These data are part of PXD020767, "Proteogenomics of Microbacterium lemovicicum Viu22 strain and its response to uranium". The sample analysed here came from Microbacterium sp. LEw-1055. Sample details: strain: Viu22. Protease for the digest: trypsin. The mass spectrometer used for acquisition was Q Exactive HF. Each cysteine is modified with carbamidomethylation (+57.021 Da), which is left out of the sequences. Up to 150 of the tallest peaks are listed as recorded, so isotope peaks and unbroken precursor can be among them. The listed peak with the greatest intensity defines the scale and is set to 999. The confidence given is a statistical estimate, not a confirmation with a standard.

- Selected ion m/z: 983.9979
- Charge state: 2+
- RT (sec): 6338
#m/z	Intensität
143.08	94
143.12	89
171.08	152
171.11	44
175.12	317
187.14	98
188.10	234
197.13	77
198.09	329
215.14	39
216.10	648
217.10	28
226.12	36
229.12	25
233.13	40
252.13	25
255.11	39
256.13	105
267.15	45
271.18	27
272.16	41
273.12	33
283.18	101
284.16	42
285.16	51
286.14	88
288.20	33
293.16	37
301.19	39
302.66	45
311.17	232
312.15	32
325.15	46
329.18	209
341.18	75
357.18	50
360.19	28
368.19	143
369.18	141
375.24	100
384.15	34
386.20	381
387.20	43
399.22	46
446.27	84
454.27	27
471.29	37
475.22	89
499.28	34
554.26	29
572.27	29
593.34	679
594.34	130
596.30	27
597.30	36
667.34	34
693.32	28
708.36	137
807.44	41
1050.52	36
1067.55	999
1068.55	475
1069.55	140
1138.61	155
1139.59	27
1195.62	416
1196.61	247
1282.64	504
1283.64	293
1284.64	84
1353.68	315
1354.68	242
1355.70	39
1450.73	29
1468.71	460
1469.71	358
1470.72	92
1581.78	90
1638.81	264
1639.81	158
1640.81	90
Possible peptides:
  NTLGIDASGAPYVDFASLR, confident
Modified residues: none
Chemical formula: C87H135N23O29
Calculated mass: 1965.9796 Da
Mass error: +0.8 ppm
Share of listed intensity explained: 86%
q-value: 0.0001
Peak assignments: 143.12: LG-CO internal, 171.11: LG internal, 175.12: y1+, 187.14: TL-CO internal, 188.10: a2+, 197.13: TL-H2O internal, 198.09: b2-H2O+, 215.14: TL internal, 216.10: b2+, 217.10: b2+ M+1, 226.12: GAP internal, 229.12: ID internal, 271.18: y2-NH3+, 272.16: TLG internal, 286.14: GID internal, 288.20: y2+, 301.19: a3+, 311.17: b3-H2O+, 312.15: b3-NH3+, 329.18: b3+, 357.18: GIDA internal, 360.19: PYV internal, 368.19: b4-H2O+, 369.18: b4-NH3+, 375.24: y3+, 386.20: b4+, 387.20: b4+ M+1, 399.22: LGID internal, 446.27: y4+, 471.29: a5+, 475.22: PYVD internal, 499.28: b5+, 593.34: y5+, 594.34: y5+ M+1, 596.30: b6-H2O+, 667.34: b7-H2O+, 693.32: PYVDFA internal, 708.36: y6+, 807.44: y7+, 1050.52: y9-NH3+, 1067.55: y9+, 1068.55: y9+ M+1, 1069.55: y9+ M+2, 1195.62: y11+, 1282.64: y12+, 1283.64: y12+ M+1, 1284.64: y12+ M+2, 1353.68: y13+, 1354.68: y13+ M+1, 1468.71: y14+, 1469.71: y14+ M+1, 1470.72: y14+ M+2, 1581.78: y15+, 1638.81: y16+, 1639.81: y16+ M+1, 1640.81: y16+ M+2